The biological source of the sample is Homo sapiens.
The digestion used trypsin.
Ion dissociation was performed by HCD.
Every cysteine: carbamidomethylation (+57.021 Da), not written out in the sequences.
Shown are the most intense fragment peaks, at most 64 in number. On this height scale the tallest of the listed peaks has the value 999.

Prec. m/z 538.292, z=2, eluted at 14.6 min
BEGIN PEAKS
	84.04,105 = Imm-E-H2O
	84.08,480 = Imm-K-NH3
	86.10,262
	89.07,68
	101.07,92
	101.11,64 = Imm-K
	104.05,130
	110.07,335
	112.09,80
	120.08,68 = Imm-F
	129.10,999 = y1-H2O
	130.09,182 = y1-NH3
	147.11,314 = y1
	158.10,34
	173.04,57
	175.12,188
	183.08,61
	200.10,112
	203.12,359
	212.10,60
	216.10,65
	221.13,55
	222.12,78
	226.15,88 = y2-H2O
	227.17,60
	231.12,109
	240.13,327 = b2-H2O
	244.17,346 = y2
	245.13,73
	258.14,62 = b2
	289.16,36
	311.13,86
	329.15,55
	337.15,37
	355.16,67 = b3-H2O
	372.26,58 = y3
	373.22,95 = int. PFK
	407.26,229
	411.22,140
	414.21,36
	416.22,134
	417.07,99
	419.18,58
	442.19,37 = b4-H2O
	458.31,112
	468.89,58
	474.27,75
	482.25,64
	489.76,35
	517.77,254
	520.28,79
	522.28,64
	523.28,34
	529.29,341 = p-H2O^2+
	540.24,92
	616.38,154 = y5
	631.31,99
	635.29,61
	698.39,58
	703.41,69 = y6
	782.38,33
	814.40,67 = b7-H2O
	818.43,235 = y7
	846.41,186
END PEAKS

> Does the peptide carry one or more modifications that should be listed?
No modification to report.

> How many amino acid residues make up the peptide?
9 residues in total.

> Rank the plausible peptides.
EKDSPFKPK, 99%

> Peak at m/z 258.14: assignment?
m/z 258.14, ion b2, the first 2 residues (EK), charge 1+.

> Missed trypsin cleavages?
Yes: after K2 (1 in all).

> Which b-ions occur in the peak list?
b2.

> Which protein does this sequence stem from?
Retinoblastoma-binding protein 5 (RBBP5, Q15291), residues 494 to 502.